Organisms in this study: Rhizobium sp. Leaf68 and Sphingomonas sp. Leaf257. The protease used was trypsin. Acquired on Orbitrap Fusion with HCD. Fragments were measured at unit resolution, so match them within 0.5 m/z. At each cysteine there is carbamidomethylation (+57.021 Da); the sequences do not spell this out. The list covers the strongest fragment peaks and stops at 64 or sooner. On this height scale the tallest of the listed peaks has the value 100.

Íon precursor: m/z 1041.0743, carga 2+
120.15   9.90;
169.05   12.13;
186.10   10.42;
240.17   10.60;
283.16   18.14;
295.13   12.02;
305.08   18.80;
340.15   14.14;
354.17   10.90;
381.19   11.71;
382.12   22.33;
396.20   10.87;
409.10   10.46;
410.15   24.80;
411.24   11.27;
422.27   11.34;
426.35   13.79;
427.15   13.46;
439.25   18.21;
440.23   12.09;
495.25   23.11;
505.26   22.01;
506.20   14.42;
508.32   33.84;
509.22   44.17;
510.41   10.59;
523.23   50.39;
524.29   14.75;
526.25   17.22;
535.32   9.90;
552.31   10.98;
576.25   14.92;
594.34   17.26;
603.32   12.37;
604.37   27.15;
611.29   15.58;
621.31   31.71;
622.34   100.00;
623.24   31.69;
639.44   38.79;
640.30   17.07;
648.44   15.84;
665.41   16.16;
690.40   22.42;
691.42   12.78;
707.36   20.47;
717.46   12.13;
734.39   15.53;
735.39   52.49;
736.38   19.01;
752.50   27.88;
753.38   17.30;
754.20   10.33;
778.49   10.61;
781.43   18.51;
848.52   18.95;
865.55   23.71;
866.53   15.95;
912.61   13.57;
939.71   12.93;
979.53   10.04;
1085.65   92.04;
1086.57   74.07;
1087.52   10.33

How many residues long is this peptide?
21 residues.

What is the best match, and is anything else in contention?
1) LSGPANVLIMPGLQSANISAK	high

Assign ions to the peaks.
b3-H2O 240.17, y3 305.08, b5 426.35, b6-NH3 523.23, b6-NH3 M+1 524.29, y6 603.32, a7 611.29, b7-H2O 621.31, b7-NH3 622.34, b7-NH3 M+1 623.24, b7 639.44, b7 M+1 640.30, y13++ 665.41, y7 690.40, y7 M+1 691.42, b8-H2O 734.39, b8-NH3 735.39, b8-NH3 M+1 736.38, b8 752.50, b8 M+1 753.38, b9-NH3 848.52, b9 865.55, b9 M+1 866.53, y18++ 912.61, b10-NH3 979.53, y11 1085.65, y11 M+1 1086.57

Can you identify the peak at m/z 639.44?
The ion observed at m/z 639.44 is b7. It represents the first 7 residues (LSGPANV), charge 1+.

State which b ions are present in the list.
b5, b7, b8 and b9.

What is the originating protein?
NADP-dependent malic enzyme (N4G62_11870, A0ABU5LS02, Sphingomonas sanguinis), residues 685 to 705 (shared; other genes: 6).

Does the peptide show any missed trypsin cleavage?
None.